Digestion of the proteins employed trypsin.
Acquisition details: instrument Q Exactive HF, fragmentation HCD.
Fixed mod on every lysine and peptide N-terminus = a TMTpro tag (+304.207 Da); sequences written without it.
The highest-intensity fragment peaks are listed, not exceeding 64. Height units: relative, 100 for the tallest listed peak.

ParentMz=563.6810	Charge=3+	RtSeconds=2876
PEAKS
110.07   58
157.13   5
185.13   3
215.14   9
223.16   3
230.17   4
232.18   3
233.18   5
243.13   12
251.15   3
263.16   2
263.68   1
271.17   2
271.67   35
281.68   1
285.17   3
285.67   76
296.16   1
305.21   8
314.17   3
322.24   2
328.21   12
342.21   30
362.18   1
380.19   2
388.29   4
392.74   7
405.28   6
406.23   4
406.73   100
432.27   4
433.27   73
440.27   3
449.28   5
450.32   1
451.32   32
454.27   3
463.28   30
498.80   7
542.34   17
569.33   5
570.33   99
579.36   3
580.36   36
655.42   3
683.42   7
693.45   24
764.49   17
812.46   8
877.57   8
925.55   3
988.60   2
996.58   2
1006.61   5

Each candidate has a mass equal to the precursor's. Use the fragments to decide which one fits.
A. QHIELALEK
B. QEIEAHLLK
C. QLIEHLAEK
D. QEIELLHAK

It is A, QHIELALEK.

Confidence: 99%
Fragment assignments: Imm-H 110.07, internal LA-CO 157.13, internal LA 185.13, internal IE-CO 215.14, internal HI-CO 223.16, internal IE 243.13, internal HI 251.15, y2-H2O++ 281.68, b2++ 285.67, internal ELA-H2O 296.16, whole tag 305.21, internal ELA 314.17, b3++ 342.21, internal HIE-H2O 362.18, internal HIE 380.19, a1 405.28, b4++ 406.73, b1 433.27, y1 451.32, b5-H2O++ 454.27, b5++ 463.28, b6++ 498.80, a2 542.34, b2 570.33, y2 580.36, a3 655.42, b3 683.42, y3 693.45, y4 764.49, b4 812.46, y5 877.57, b5 925.55, y6-H2O 988.60, b6 996.58, y6 1006.61